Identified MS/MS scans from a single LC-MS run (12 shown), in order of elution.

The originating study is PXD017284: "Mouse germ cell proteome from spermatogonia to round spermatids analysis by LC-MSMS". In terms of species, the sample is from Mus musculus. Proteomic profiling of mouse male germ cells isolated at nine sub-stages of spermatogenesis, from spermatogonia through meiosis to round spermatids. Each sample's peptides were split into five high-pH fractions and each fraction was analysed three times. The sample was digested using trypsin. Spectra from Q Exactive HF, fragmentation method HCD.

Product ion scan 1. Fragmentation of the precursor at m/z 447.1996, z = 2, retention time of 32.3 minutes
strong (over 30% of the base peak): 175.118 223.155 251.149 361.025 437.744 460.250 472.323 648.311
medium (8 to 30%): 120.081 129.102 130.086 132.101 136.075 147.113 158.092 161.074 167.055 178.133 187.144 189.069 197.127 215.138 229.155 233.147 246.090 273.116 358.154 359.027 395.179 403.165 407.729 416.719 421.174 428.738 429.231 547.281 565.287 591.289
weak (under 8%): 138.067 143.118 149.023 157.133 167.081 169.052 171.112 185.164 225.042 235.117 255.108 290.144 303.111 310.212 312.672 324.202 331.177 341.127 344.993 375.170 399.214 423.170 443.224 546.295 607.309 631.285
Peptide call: GGMGMGLDR
Assignment confidence: near certain, 99%
Marked peaks:
* 648.31 = y6
* 175.12 = y1
* 460.25 = y4
* 591.29 = y5
* 246.09 = b3
* 158.09 = y1-NH3
* 273.12 = y2-NH3
* 443.22 = y4-NH3
* 290.14 = y2
* 303.11 = b4
* 631.29 = y6-NH3

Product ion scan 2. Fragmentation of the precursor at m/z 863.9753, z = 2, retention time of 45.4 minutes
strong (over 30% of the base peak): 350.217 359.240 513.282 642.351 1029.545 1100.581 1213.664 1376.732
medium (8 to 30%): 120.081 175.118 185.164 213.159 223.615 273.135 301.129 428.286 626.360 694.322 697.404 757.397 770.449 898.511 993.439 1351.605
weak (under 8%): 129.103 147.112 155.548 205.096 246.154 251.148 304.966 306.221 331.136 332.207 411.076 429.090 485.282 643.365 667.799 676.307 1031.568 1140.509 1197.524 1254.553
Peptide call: VLHYLAMQKPADLAR selected as M+1
Assignment confidence: near certain, 99%
Marked peaks:
* 350.22 = b3
* 1100.58 = y10
* 1213.66 = y11
* 642.35 = y6
* 513.28 = b4
* 1376.73 = y12
* 359.24 = y3
* 1029.55 = y9
* 301.13 = int. HY
* 175.12 = y1
* 757.40 = y13++
* 898.51 = y8
* 626.36 = b5
* 770.45 = y7
* 273.14 = int. HY-CO
* 213.16 = b2
* 697.40 = b6
* 185.16 = a2
* 251.15 = int. LH
* 485.28 = a4
* 246.15 = y2
* 332.21 = b3-H2O

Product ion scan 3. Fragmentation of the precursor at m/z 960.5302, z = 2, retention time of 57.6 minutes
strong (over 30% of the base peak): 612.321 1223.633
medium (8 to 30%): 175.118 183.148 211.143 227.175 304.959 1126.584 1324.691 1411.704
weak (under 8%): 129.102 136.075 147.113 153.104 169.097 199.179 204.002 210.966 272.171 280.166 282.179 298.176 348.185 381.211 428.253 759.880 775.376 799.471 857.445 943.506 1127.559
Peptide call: LLAPLSTPPTASSPSAGVPR selected as M+1
Assignment confidence: very likely, 90%
Marked peaks:
* 1223.63 = y13
* 612.32 = y13++
* 183.15 = int. PL-CO
* 211.14 = int. PL
* 1324.69 = y14
* 227.18 = b2
* 1126.58 = y12
* 1411.70 = y15
* 175.12 = y1
* 298.18 = int. PLS
* 282.18 = int. LAP
* 199.18 = a2
* 857.45 = y9
* 280.17 = int. PLS-H2O
* 272.17 = y2
* 169.10 = int. AP

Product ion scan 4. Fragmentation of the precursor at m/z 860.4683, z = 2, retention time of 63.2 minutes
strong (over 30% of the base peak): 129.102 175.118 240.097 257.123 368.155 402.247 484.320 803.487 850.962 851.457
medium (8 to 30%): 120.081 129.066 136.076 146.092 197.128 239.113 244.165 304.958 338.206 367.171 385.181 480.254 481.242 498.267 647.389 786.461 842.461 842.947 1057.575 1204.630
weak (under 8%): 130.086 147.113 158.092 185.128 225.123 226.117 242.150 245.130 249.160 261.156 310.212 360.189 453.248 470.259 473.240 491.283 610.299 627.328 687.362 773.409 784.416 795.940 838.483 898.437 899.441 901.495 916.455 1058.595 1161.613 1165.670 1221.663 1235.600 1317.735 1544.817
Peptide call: QQQLFGVDYRPVLR selected as M+1
Assignment confidence: near certain, 99%
Marked peaks:
* 851.46 = parent-NH3++
* 175.12 = y1
* 803.49 = y6
* 368.16 = b3-NH3
* 850.96 = parent-H2O++
* 257.12 = b2
* 484.32 = y4
* 240.10 = b2-NH3
* 1204.63 = y10-NH3
* 1057.58 = y9-NH3
* 385.18 = b3
* 239.11 = b2-H2O
* 481.24 = b4-NH3
* 136.08 = imm(Y)
* 367.17 = b3-H2O
* 786.46 = y6-NH3
* 120.08 = imm(F)
* 480.25 = b4-H2O
* 498.27 = b4
* 197.13 = int. PV
* 1317.74 = y11-NH3
* 1544.82 = b13
* 901.50 = y7-NH3
* 899.44 = b8-H2O isotope
* 158.09 = y1-NH3
* 795.94 = y13++
* 242.15 = int. QL
* 1221.66 = y10
* 627.33 = b5-H2O
* 898.44 = b8-H2O
* 1235.60 = b10
* 310.21 = int. PVL
* 916.46 = b8

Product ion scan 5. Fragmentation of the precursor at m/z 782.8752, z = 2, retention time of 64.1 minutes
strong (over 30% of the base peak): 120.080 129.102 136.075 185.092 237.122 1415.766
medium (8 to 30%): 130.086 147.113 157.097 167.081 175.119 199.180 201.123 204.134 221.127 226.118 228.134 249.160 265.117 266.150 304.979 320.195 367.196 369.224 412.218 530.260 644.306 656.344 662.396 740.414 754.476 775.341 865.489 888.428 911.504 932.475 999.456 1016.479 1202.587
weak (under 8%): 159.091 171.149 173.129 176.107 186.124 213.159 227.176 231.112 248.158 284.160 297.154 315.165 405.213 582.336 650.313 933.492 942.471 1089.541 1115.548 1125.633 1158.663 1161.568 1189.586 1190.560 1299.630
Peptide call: TYPSVQIMNYYGK selected as M+1
Assignment confidence: near certain, 99%
Marked peaks:
* 237.12 = a2
* 136.08 = imm(Y)
* 129.10 = y1-H2O
* 204.13 = y2
* 656.34 = int. PSVQIM
* 266.15 = int. PSV-H2O
* 367.20 = y3
* 412.22 = int. PSVQ
* 775.34 = y6
* 147.11 = y1
* 888.43 = y7
* 1202.59 = y10
* 530.26 = y4
* 130.09 = y1-NH3
* 1016.48 = y8
* 265.12 = b2
* 644.31 = y5
* 999.46 = y8-NH3
* 1299.63 = y11
* 315.17 = int. SVQ
* 1115.55 = y9
* 297.15 = int. SVQ-H2O
* 186.12 = y2-H2O
* 650.31 = y11++
* 284.16 = int. PSV

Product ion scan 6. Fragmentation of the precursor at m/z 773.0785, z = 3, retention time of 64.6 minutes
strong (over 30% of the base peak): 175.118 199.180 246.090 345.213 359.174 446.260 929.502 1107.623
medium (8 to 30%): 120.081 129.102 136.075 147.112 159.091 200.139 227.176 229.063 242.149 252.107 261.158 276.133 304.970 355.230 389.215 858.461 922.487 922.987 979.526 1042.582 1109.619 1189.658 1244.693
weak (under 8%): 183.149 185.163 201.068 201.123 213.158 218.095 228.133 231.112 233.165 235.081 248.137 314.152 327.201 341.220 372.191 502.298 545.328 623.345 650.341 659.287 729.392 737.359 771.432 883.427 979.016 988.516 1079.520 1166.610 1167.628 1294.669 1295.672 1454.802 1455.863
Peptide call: MNILSSQSPLHPSTLNAVIHR selected as M+2
Assignment confidence: very likely, 90%
Marked peaks:
* 246.09 = b2
* 1107.62 = y10
* 359.17 = b3
* 175.12 = y1
* 922.99 = y17++ isotope
* 229.06 = b2-NH3
* 922.49 = y17++
* 1244.69 = y11
* 1454.80 = y13
* 771.43 = y14++
* 218.10 = a2

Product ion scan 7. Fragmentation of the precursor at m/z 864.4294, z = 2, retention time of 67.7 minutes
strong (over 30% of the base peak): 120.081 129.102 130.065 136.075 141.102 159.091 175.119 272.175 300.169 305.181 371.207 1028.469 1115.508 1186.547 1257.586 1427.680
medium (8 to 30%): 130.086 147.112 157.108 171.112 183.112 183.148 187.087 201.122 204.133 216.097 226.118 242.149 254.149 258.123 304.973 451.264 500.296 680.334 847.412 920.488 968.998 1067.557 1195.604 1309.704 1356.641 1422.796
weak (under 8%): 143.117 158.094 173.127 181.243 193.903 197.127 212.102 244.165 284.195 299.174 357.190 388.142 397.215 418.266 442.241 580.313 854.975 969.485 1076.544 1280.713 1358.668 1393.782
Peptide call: LWAVAASYGQGGDLYR selected as M+1
Assignment confidence: near certain, 99%
Marked peaks:
* 300.17 = b2
* 1257.59 = y12
* 371.21 = b3
* 1115.51 = y10
* 1186.55 = y11
* 175.12 = y1
* 272.18 = a2
* 1427.68 = y14
* 1028.47 = y9
* 159.09 = imm(W)
* 136.08 = imm(Y)
* 242.15 = int. AVA
* 171.11 = int. AV
* 451.26 = y3
* 1356.64 = y13
* 680.33 = y6
* 258.12 = int. WA
* 157.11 = y1-H2O
* 847.41 = y8-H2O
* 357.19 = int. WAV
* 143.12 = int. AV-CO
* 158.09 = y1-NH3

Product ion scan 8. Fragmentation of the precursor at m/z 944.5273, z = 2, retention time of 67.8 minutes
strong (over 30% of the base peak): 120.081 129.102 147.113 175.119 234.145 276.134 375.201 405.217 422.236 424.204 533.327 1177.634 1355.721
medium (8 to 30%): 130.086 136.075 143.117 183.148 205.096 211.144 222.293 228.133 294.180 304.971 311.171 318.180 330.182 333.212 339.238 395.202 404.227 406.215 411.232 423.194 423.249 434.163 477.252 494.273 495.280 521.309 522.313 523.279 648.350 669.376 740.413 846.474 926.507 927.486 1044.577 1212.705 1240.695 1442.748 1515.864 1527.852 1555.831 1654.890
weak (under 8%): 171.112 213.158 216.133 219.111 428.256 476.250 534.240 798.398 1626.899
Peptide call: GLFSAITRPTPVN[+0.9840]SLVSK
Assignment confidence: near certain, 98%
Marked peaks:
* 129.10 = y1-H2O
* 234.15 = y2
* 120.08 = imm(F)
* 1355.72 = b13
* 405.22 = b4
* 147.11 = y1
* 533.33 = y5
* 333.21 = y3
* 648.35 = y6
* 130.09 = y1-NH3
* 1654.89 = b16
* 318.18 = b3
* 1240.70 = b12
* 846.47 = b8
* 1527.85 = a15
* 1212.71 = a12
* 1555.83 = b15
* 669.38 = b13-H2O++
* 1044.58 = b10
* 926.51 = b9-NH3
* 143.12 = a2
* 1442.75 = b14
* 171.11 = b2
* 216.13 = y2-H2O
* 476.25 = b5

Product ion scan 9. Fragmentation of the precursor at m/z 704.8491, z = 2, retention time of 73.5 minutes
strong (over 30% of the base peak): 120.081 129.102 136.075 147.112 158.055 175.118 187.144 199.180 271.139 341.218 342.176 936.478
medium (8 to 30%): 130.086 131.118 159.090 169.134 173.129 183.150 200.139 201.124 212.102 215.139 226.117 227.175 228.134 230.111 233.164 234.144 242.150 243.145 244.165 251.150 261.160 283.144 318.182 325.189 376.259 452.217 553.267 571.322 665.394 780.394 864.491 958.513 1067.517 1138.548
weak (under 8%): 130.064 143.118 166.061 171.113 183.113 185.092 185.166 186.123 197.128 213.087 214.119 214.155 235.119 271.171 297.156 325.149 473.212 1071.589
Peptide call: [+43.0058]-NLAMGVNLTSMSK
Assignment confidence: very likely, 90%
Marked peaks:
* 271.14 = b2
* 158.06 = b1
* 129.10 = y1-H2O
* 342.18 = b3
* 936.48 = y9
* 147.11 = y1
* 1067.52 = y10
* 243.15 = a2
* 130.09 = y1-NH3
* 452.22 = y4
* 553.27 = y5
* 780.39 = y7
* 1138.55 = y11
* 234.14 = y2
* 325.15 = b3-NH3
* 473.21 = b4

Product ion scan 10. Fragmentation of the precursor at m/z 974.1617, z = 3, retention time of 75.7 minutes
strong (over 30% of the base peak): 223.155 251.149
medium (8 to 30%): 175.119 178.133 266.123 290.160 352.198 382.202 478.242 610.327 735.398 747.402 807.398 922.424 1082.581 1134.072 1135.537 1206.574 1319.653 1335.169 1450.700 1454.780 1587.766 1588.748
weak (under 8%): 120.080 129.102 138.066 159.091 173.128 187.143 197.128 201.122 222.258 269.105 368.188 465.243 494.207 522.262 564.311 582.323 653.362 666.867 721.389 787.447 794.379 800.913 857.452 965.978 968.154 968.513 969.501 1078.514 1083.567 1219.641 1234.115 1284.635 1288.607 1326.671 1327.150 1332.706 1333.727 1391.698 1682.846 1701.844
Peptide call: HLTTSITTLNHLHMLAGGVDSLEAMTR selected as M+1
Assignment confidence: near certain, 99%
Marked peaks:
* 251.15 = b2
* 223.16 = a2
* 1135.54 = y11
* 1206.57 = y12
* 1335.17 = y25++
* 1319.65 = y13
* 807.40 = y7
* 1587.77 = y15
* 1450.70 = y14
* 1082.58 = b10
* 478.24 = y4
* 352.20 = b3
* 175.12 = y1
* 922.42 = y8
* 610.33 = b11++
* 1134.07 = y21++
* 735.40 = b13++
* 1219.64 = b11
* 794.38 = y15++
* 968.15 = parent-NH3+++
* 1332.71 = b12
* 1326.67 = y25-NH3++
* 269.11 = int. HM
* 800.91 = b14++
* 1284.64 = y24++
* 666.87 = b12++
* 1078.51 = y10
* 857.45 = b15++
* 1234.12 = y23++
* 1391.70 = y26++
* 653.36 = b6
* 1682.85 = y16-H2O
* 173.13 = int. SI-CO
* 201.12 = int. SI
* 522.26 = b5-H2O

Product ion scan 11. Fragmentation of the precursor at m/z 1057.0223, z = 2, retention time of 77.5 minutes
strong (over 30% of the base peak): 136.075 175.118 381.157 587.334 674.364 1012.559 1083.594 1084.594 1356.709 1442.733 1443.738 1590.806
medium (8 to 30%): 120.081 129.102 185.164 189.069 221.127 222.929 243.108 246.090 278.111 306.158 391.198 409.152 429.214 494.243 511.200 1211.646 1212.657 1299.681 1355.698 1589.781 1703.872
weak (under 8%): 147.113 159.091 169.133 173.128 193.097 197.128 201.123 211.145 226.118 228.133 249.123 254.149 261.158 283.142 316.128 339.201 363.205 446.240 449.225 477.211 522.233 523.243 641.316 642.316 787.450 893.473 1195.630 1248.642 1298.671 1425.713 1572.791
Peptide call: MGGYLFSGSQAPQLSPALMR selected as M+2
Assignment confidence: near certain, 99%
Marked peaks:
* 1012.56 = y9
* 1443.74 = y14 isotope
* 1356.71 = y13 isotope
* 381.16 = a4
* 587.33 = y5
* 1442.73 = y14
* 136.08 = imm(Y)
* 1084.59 = y10 isotope
* 1083.59 = y10
* 674.36 = y6
* 175.12 = y1
* 1355.70 = y13
* 278.11 = int. GGY
* 120.08 = imm(F)
* 246.09 = b3
* 391.20 = int. GGYL
* 1589.78 = y15
* 1212.66 = y11 isotope
* 1299.68 = y12 isotope
* 494.24 = a5
* 409.15 = b4
* 306.16 = y2
* 1211.65 = y11
* 189.07 = b2
* 1298.67 = y12
* 787.45 = y7
* 1425.71 = y14-NH3
* 261.16 = int. LF
* 173.13 = int. LS-CO
* 1572.79 = y15-NH3
* 339.20 = int. PQL
* 226.12 = int. PQ
* 522.23 = b5
* 201.12 = int. LS

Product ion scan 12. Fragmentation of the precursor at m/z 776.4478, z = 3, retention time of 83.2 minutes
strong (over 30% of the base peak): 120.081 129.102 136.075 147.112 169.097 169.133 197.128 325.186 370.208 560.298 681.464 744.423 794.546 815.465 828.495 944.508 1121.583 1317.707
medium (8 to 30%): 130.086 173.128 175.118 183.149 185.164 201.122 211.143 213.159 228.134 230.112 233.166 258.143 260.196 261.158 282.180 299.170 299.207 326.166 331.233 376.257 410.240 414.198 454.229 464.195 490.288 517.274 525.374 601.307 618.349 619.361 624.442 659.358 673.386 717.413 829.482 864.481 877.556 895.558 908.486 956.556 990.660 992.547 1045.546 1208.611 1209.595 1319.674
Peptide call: KAVLIVGIPVQYTEAAINDALK selected as M+1
Assignment confidence: near certain, 99%
Marked peaks:
* 794.55 = b8
* 129.10 = y1-H2O
* 136.08 = imm(Y)
* 325.19 = int. PVQ
* 370.21 = int. AAIN
* 815.47 = y8
* 681.46 = b7
* 744.42 = y7
* 147.11 = y1
* 944.51 = y9
* 560.30 = y5
* 673.39 = y6
* 1045.55 = y10
* 1208.61 = y11
* 990.66 = b10
* 299.17 = int. AIN
* 130.09 = y1-NH3
* 282.18 = b3-NH3
* 525.37 = b5
* 624.44 = b6
* 260.20 = y2
* 331.23 = y3
* 414.20 = int. AIND
* 299.21 = b3